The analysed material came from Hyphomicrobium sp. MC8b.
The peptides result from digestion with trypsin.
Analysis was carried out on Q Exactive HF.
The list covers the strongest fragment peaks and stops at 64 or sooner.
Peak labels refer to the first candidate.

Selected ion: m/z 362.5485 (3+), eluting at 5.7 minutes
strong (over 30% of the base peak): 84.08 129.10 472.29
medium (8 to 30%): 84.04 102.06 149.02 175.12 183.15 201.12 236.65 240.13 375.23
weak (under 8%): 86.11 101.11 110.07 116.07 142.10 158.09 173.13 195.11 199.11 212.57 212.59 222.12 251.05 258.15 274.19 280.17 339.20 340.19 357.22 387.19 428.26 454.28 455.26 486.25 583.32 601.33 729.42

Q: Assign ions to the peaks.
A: 175.12 [y_1 +R]; 274.19 [y_2 +V]; 375.23 [y_3 +T]; 472.29 [y_4 +P]; 236.65 [y_4^2]; 601.33 [y_5 +E]; 729.42 [y_6 +K]; 158.09 [y_1-NH3]; 357.22 [y_3-H2O]; 454.28 [y_4-H2O]; 455.26 [y_4-NH3]; 583.32 [y_5-H2O]; 339.20 [b_3-H2O]; 340.19 [b_3-NH3]; 101.11 [a_1]; 387.19 [int(EKE)]; 486.25 [int(VEKE)]; 84.04 [imm(E-H2O)]; 84.08 [imm(K-NH3)]; 102.06 [imm(E)]

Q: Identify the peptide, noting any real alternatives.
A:
- KVEKEPTVR: 98%

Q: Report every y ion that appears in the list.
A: y1, y2, y3, y4, y5 and y6.

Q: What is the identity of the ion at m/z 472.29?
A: m/z 472.29 is assigned as y_4, that is, the last 4 residues (PTVR), charge 1+.